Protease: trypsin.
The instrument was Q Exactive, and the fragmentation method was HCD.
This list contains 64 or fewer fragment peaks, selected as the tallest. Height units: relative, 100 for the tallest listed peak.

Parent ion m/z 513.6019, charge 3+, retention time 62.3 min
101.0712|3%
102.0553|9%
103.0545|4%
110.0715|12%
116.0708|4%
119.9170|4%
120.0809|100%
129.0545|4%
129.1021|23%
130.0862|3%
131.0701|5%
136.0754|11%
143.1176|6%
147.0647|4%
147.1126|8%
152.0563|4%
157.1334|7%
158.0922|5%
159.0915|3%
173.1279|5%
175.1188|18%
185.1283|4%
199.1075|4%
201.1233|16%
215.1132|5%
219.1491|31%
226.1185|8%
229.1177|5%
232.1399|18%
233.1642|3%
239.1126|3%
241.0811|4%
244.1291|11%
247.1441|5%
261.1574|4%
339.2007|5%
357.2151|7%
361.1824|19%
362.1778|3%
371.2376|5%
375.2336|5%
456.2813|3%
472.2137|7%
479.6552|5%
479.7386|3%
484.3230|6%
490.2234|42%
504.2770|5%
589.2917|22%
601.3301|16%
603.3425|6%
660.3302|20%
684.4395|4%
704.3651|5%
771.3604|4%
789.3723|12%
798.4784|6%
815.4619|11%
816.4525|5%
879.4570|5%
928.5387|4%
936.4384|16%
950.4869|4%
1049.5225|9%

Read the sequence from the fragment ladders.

The 3+ precursor at m/z 513.6019 corresponds to a neutral mass of 1537.784 Da.

The y ladder begins at 19.018 (water plus a proton) and is read from the C-terminus:
y1 175.1188: +156.1010 = R
y2 232.1399: +57.0211 = G
y3 361.1824: +129.0425 = E
y4 490.2234: +129.0410 = E
y5 589.2917: +99.0683 = V
y6 660.3302: +71.0385 = A
y7 789.3723: +129.0421 = E
y8 936.4384: +147.0661 = F
y9 1049.5225: +113.0841 = L/I
The last y ion falls 489.27 short of MH+, which corresponds to a gap of unknown composition

For the b series, read from the N-terminus and start from a proton (1.007):
b2 247.1441: +246.1368 = possibly F + V
b? 603.3425: +356.1984 = a gap of unknown composition
b? 879.4570: +276.1145 = possibly E + F
b? 950.4869: +71.0299 = A

Across the two ladders, b 247.1441 to the complement of y 1049.5225: 243.13 = possibly D + K, or R + S

Combined: (246.1368 Da)(243.13 Da)LFEAVEEGR. These steps give only the mass of each gap. Read L as L or I.

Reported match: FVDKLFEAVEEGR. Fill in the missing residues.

Gap 246.1368 -> FV (246.137)
Gap 243.13 -> DK (243.122)
Calculated mass 1537.778 Da; observed 1537.784 Da.

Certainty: 99%
Ion assignments: 102.0553 = Imm-E; 120.0809 = Imm-F; 158.0922 = y1-NH3; 175.1188 = y1; 201.1233 = VE-CO internal; 215.1132 = y2-NH3; 219.1491 = a2; 229.1177 = VE internal; 232.1399 = y2; 233.1642 = LF-CO internal; 244.1291 = DK internal; 247.1441 = b2; 261.1574 = LF internal; 357.2151 = DKL internal; 361.1824 = y3; 456.2813 = VDKL internal; 472.2137 = y4-H2O; 490.2234 = y4; 504.2770 = DKLF internal; 589.2917 = y5; 603.3425 = b5; 660.3302 = y6; 771.3604 = y7-H2O; 789.3723 = y7; 879.4570 = b7; 936.4384 = y8; 950.4869 = b8; 1049.5225 = y9